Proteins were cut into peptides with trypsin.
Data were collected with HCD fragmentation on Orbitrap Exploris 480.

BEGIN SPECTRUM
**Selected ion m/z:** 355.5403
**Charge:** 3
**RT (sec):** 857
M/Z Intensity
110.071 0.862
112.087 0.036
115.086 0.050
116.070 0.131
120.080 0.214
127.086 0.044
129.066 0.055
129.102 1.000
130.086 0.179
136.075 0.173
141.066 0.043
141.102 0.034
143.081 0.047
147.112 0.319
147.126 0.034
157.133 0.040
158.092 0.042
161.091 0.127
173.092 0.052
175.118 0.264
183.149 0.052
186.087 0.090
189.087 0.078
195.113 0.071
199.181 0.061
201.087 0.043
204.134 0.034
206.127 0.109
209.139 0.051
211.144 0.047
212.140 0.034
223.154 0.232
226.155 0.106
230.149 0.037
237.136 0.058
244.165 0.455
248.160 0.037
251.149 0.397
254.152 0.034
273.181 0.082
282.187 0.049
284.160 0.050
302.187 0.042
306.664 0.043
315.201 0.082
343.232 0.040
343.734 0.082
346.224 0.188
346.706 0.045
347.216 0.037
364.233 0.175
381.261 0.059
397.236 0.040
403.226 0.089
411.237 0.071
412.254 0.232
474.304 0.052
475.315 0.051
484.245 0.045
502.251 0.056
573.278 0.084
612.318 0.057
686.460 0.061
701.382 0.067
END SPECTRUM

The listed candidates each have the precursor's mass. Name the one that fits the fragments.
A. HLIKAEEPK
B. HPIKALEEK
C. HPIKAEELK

Candidate A.

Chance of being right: 0.99
Explained peaks:
y1	147.11
y2	244.17
y4	502.25
y5	573.28
y6	701.38
b2	251.15
b3	364.23
b5 2+	282.19
b6 2+	346.71
y1-H2O	129.10
y1-NH3	130.09
y2-H2O	226.16
y4-H2O	484.25
b3-H2O	346.22
b5-H2O 2+	273.18
a2	223.15
internal-AE-CO	173.09
internal-AE	201.09
imm. H	110.07